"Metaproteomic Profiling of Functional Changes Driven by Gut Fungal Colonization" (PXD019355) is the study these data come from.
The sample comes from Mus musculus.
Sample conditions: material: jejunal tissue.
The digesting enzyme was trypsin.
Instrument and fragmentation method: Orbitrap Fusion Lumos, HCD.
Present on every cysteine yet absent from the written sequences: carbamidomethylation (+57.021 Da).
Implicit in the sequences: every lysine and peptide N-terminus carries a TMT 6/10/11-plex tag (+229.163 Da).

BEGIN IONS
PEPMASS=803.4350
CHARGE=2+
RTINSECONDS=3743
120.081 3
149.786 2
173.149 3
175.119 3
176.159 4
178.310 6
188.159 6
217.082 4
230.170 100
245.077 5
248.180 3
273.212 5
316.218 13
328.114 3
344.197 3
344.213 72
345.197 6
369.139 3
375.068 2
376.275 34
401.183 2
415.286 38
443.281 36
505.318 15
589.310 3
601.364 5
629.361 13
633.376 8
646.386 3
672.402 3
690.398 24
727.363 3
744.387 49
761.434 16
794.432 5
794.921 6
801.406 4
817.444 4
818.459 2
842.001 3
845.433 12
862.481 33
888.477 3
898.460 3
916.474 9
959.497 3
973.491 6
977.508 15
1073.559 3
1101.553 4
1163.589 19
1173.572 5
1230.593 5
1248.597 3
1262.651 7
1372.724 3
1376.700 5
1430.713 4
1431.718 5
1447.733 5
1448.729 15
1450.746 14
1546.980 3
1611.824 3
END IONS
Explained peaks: y1 +K (376.275), y2 +E (505.318), y3 +Q (633.376), y4 +G (690.398), y5 +A (761.434), y6 +T (862.481), y7 +D (977.508), y8 +W (1163.589), y9 +V (1262.651), b1 +N (344.213), b2 +V (443.281), b3 +W (629.361), b4 +D (744.387), b5 +T (845.433), b6 +A (916.474), b7 +G (973.491), b8 +Q (1101.553), b9 +E (1230.593), y7-H2O (959.497), b4-NH3 (727.363), b6-H2O (898.460), a1 (316.218), a2 (415.286), a3 (601.364), a5 (817.444), a6 (888.477), a8 (1073.559), precursor-H2O++ (794.432), precursor-NH3++ (794.921), int. DT (217.082), int. VWD (401.183), cleaved tag (230.170)
First choice: NVWDTAGQEK
Reliability: confident
Formula: C65[13C]8H114N16[15N]2O22; Calculated monoisotopic mass: 1604.8564 Da; Error: -0.6 ppm; Matched intensity: 80%; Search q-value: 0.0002; Neutral mass: 1604.855 Da; Specificity: one end was not made by the enzyme; Residues whose order the peaks leave open: none